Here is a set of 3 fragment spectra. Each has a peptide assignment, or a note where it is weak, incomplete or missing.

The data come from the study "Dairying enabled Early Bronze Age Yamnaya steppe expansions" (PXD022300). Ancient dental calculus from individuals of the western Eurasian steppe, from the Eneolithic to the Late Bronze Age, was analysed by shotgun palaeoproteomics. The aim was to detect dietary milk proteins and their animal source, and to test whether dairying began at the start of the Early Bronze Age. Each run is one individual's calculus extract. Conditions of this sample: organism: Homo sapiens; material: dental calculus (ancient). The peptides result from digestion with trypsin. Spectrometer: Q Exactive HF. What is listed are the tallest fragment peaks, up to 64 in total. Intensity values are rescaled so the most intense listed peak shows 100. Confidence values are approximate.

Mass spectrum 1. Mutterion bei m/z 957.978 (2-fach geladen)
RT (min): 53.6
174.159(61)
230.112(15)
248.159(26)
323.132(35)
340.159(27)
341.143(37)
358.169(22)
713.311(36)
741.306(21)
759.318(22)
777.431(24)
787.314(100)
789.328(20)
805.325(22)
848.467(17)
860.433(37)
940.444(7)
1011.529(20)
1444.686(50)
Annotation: 1444.686 is y13 | 341.143 is b3-NH3 | 340.159 is b3-H2O | 248.159 is y2 | 777.431 is y7 | 358.169 is b3 | 1011.529 is y9 | 848.467 is y8 | 230.112 is b2
Match: QTQIN[Deamidated]GNFYATSDLITK
P(correct): 80%
Lower-ranked matches: QTQINGN[Deamidated]FYATSDLITK, 5%

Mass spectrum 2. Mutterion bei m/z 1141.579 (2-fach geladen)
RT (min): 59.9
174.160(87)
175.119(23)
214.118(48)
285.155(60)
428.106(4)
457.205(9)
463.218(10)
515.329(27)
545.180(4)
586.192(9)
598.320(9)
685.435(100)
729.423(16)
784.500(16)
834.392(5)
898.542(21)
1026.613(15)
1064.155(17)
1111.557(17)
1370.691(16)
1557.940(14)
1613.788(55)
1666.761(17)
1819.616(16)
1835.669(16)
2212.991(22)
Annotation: 685.435 is y6 | 285.155 is b4 | 1613.788 is y15 | 214.118 is b3 | 515.329 is y4 | 175.119 is y1 | 898.542 is y8 | 784.500 is y7 | 1370.691 is y12 | 1026.613 is y9 | 457.205 is int DQNV
Match: AAAALDGVN[Deamidated]GANDDQNVGINILR
P(correct): 85%
Lower-ranked matches: other, 15%

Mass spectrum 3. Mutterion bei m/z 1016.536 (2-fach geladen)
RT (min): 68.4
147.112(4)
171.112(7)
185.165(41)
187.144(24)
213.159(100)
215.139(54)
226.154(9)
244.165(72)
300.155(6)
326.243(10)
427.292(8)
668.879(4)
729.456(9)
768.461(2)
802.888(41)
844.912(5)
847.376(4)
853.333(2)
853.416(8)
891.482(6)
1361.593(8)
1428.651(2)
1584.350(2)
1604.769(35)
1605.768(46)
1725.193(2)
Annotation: 213.159 is b2 | 244.165 is y2 | 215.139 is int IT | 1605.768 is y14+i | 802.888 is y14²⁺ | 185.165 is a2 | 1604.769 is y14 | 187.144 is int IT-CO | 326.243 is b3 | 226.154 is y2-H2O | 853.416 is y15²⁺ | 427.292 is b4 | 891.482 is y7 | 147.112 is y1
Match: LVITPDDGSEIYEELIPK selected as M+1
P(correct): 90%